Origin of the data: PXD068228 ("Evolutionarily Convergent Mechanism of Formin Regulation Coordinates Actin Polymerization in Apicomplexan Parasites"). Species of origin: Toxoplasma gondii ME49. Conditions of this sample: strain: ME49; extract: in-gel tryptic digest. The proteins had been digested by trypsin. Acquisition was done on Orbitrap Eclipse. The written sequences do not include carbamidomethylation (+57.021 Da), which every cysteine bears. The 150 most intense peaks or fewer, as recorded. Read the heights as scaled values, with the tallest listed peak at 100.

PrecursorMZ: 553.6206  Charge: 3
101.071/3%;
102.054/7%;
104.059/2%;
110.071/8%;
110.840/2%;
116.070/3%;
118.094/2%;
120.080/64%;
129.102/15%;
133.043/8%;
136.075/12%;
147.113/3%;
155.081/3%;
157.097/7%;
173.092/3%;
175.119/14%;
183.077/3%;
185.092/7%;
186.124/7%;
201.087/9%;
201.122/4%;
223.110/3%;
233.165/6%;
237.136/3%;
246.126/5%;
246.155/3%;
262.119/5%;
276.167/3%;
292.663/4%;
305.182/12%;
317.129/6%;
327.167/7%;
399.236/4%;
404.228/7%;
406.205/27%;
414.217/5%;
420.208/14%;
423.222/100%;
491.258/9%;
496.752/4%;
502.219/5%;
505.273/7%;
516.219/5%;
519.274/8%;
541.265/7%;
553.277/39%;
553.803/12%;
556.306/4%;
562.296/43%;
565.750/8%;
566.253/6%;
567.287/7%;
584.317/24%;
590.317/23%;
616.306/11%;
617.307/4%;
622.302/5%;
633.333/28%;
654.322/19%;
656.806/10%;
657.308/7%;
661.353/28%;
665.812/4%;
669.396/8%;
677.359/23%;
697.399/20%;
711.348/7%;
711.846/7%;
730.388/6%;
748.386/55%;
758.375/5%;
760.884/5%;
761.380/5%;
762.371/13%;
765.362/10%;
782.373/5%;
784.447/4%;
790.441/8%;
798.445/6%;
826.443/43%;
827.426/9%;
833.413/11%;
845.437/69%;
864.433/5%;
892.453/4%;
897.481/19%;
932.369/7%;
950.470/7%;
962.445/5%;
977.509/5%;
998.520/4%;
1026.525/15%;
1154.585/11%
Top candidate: RLEQGLEAEAGVGSSR (0.99)
Modified residues: none
Formula: C67H115N23O26
Error: +1.0 ppm
Intensity explained: 29%
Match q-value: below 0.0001
From protein: AP2 domain transcription factor AP2XII-1 (AP2XII1, S8EQW3)
Protein's organism: Toxoplasma gondii
Residues the ladder does not order: R1-E3, Q4-G5, G13-S15
Fragment ions: 101.07 imm(Q) | 102.05 imm(E) | 175.12 y1 | 292.66 b5^2 | 399.24 b3 | 406.21 y4 | 505.27 y5 | 562.30 y6 | 567.29 b5-NH3 | 584.32 b5 | 616.31 y7-NH3 | 617.31 y7-NH3 13C | 622.30 y13-NH3^2 | 633.33 y7 | 697.40 b6 | 762.37 y8 | 798.45 a7 | 826.44 b7 | 833.41 y9 | 897.48 b8 | 962.45 y10 | 1026.53 b9 | 1154.59 b11